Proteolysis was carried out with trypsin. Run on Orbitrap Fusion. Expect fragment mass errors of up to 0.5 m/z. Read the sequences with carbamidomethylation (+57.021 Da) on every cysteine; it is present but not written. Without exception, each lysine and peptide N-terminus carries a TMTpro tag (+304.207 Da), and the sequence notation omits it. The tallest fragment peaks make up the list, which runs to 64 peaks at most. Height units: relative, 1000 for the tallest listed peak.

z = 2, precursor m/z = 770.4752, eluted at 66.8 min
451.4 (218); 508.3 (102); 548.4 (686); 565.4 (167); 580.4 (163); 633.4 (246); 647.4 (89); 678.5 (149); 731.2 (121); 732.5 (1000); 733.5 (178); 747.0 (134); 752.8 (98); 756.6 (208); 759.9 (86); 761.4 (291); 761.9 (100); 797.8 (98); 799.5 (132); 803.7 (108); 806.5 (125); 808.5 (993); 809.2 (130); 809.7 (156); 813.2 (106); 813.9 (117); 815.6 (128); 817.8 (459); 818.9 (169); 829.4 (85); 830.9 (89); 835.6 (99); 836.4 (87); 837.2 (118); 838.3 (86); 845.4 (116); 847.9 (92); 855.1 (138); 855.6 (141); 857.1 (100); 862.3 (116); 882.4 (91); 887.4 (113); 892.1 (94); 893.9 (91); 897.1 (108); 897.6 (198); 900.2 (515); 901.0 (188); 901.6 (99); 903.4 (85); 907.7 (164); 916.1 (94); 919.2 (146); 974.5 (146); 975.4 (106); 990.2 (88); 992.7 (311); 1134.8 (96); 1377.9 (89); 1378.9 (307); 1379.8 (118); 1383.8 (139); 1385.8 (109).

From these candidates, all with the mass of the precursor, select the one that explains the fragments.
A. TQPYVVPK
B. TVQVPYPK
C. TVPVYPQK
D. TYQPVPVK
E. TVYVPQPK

B fits best. How many b and y ions match? 7 for A, 9 for B, 2 for C, 6 for D and 4 for E.

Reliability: very high
Ion assignments:
y1	451.4
y2	548.4
y4	808.5
y5	907.7
y7	1134.8
b3	633.4
b4	732.5
b6	992.7
precursor-18^2+	761.4
b4 M+1	733.5